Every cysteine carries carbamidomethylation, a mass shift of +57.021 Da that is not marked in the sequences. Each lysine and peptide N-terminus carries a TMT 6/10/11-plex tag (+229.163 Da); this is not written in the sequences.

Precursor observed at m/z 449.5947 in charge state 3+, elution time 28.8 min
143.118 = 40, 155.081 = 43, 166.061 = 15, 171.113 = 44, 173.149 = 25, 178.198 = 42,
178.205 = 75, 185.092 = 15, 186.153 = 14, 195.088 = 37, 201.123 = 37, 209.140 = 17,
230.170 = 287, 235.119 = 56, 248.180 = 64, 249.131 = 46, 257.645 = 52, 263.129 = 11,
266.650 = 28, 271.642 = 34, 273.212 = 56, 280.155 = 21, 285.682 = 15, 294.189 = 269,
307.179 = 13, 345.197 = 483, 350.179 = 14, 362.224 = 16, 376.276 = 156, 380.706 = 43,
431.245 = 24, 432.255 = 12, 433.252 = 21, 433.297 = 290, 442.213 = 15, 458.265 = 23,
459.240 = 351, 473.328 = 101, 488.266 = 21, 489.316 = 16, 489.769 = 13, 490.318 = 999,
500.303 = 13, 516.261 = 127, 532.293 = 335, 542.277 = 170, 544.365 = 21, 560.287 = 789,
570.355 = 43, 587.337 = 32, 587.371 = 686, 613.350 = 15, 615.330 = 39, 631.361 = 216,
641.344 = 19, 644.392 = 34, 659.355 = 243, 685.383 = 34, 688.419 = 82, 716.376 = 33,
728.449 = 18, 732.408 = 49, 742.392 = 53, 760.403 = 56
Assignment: NLSSENPK [highly likely]
Mods: only the fixed ones; Molecular formula: C52[13C]8H101N13[15N]2O19; Calculated monoisotopic mass: 1345.7607 Da; Matched intensity: 27%; Backbone bonds with an ion: 4 of 7; Protein match: GTPase, IMAP family member 1 (Gimap1, D3YX11); Location: 34-41; Protein's organism: Mus musculus; Measured neutral mass: 1345.762 Da
Explained peaks: 230.170 is tag ion | 294.189 is y3^2 | 376.276 is y1 | 473.328 is y2 | 587.371 is y3 | 613.350 is b4-18 | 631.361 is b4 | 732.408 is a5 | 742.392 is b5-18 | 760.403 is b5

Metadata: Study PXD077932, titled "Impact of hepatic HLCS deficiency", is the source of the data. The sample was sourced from Mus musculus. Sample details: run type: fraction series; material: liver; genotype: Hlcs floxed; time: 24 h fasted; tmt mix: eGFP-injected control and iCre-injected Hlcs liver knockout; fraction: 16. Proteins were cut into peptides with trypsin. How were the spectra acquired? On Orbitrap Fusion Lumos, using HCD.